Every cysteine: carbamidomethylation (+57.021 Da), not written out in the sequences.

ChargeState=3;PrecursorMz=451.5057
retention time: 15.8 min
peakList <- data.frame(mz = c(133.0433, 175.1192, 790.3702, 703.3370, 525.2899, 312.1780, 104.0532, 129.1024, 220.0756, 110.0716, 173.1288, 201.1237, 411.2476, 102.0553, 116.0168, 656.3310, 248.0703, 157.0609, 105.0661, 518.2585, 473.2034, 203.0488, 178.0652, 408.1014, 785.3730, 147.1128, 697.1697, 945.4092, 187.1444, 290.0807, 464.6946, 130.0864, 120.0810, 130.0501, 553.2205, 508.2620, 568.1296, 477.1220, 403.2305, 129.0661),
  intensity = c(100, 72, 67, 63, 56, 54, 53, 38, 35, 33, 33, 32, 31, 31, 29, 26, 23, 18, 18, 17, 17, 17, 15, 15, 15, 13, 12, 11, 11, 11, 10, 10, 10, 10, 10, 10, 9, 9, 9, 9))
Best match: CSCCEMNVHR - 99%
PTMs: only the fixed ones
Molecular formula: C49H81N19O18S4
Calculated mass: 1351.4890 Da
Precursor mass error: +4.6 ppm
Share of listed intensity explained: 60%
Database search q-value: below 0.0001
Measured neutral mass: 1351.495 Da
Residues whose order the peaks leave open: C1-S2
Fragment annotation:
133.0433  a1
175.1192  y1
525.2899  y4
312.1780  y2
104.0532  immonium M
220.0756  a2
110.0716  immonium H
411.2476  y3
102.0553  immonium E
656.3310  y5
248.0703  b2
473.2034  y7++
408.1014  b3
785.3730  y6
697.1697  b5
945.4092  y7
290.0807  CE internal
464.6946  y7-NH3++
553.2205  y8++
508.2620  y4-NH3
568.1296  b4

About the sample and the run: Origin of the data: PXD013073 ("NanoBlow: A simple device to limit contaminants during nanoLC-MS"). Derived from Mus musculus. Sample details: material: brain tryptic digest; dose: 100 ng peptide injected. Proteins were subjected to digestion with trypsin. Run on Q Exactive, fragmented with HCD.